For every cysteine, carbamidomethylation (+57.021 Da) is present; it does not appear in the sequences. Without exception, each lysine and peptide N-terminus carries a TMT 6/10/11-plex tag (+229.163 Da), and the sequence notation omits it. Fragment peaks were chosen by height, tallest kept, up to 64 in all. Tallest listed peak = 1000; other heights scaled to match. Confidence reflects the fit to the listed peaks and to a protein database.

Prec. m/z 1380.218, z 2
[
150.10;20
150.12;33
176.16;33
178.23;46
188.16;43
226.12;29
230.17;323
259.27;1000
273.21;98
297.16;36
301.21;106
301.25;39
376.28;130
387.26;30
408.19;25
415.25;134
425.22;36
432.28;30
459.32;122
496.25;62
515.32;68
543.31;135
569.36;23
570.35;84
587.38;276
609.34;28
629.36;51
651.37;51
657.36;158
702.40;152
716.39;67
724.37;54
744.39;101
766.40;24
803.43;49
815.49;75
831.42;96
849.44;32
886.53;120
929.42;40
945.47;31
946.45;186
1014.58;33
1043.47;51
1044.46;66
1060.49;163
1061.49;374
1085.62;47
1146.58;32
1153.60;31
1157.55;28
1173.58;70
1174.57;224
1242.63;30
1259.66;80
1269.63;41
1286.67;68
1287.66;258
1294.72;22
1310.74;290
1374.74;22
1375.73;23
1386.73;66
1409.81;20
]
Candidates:
* ANQNSSNDLLVPGAAQAIDQM[+15.9949]K, firm
Formula: C110[13C]8H197N31[15N]2O40S | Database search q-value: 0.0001 | From protein: Small, acid-soluble spore protein B (sspB, P04832) | Observed mass: 2758.421 Da
Ion assignments:
[
150.10;20 ?
150.12;33 ?
176.16;33 ?
178.23;46 ?
188.16;43 ?
226.12;29 int(PGA)
230.17;323 intact tag
259.27;1000 ?
273.21;98 a1
297.16;36 int(PGAA)
301.21;106 b1
301.25;39 ?
376.28;130 y1
387.26;30 a2
408.19;25 ?
415.25;134 b2
425.22;36 int(PGAAQ)
432.28;30 ?
459.32;122 y2-CH4SO
496.25;62 int(PGAAQA)
515.32;68 a3
543.31;135 b3
569.36;23 ?
570.35;84 ?
587.38;276 y3-CH4SO
609.34;28 ?
629.36;51 a4
651.37;51 y3
657.36;158 b4
702.40;152 y4-CH4SO
716.39;67 a5
724.37;54 ?
744.39;101 b5
766.40;24 y4
803.43;49 a6
815.49;75 y5-CH4SO
831.42;96 b6
849.44;32 ?
886.53;120 y6-CH4SO
929.42;40 ?
945.47;31 b7
946.45;186 ?
1014.58;33 y7-CH4SO
1043.47;51 b8-NH3
1044.46;66 ?
1060.49;163 b8
1061.49;374 ?
1085.62;47 y8-CH4SO
1146.58;32 ?
1153.60;31 ?
1157.55;28 ?
1173.58;70 b9
1174.57;224 ?
1242.63;30 ?
1259.66;80 y10-H2O
1269.63;41 b10-NH3
1286.67;68 b10
1287.66;258 ?
1294.72;22 ?
1310.74;290 y11-CH4SO
1374.74;22 y11
1375.73;23 ?
1386.73;66 ?
1409.81;20 y12-CH4SO
]

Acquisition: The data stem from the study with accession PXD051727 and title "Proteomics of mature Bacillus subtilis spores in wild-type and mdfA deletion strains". Source organism: Bacillus subtilis PY79. Recorded for this sample: strain: PY79; material: mature spores; extract: high pH reversed-phase peptide fraction; fraction: 3. Protease for the digest: trypsin. Run on Orbitrap Fusion.